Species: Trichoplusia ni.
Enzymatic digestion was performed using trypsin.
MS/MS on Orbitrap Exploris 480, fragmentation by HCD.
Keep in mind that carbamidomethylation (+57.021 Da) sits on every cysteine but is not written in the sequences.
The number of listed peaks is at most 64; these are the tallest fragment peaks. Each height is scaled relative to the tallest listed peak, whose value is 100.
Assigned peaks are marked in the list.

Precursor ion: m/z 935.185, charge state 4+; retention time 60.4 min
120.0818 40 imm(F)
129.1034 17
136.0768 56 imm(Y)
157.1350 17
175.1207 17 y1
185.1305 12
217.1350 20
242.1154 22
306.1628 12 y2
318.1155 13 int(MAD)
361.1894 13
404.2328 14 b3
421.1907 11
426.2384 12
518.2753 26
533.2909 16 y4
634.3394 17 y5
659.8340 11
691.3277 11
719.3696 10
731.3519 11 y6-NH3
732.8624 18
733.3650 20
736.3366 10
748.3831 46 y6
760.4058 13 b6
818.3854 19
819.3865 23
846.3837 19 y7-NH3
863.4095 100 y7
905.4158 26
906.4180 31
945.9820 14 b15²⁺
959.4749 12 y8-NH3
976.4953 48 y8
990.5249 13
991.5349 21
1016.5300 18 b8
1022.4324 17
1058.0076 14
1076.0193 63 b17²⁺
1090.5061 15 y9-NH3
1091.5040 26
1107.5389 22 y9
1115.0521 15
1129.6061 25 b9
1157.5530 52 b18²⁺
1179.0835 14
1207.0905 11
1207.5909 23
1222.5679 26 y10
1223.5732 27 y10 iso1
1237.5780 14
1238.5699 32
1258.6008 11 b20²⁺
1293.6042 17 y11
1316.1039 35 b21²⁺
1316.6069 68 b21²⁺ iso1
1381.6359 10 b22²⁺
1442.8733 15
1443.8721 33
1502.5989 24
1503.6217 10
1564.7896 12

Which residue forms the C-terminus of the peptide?
R (arginine).

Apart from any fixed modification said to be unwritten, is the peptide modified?
No, there is none to report.

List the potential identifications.
KFQVQEQQLPETRYDMEYMADMLDNTNLMR, very high, 99%

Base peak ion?
The peak at m/z 863.4095 belongs to y7, i.e. the last 7 residues (DNTNLMR), charge 1+.

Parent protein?
116 kDa U5 small nuclear ribonucleoprotein component (LOC113494621, A0A7E5VKK1), residues 101 to 130.

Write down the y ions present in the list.
y1, y2, y4, y5, y6, y7, y8, y9, y10 and y11.

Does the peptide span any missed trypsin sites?
2 (after K1 and R13).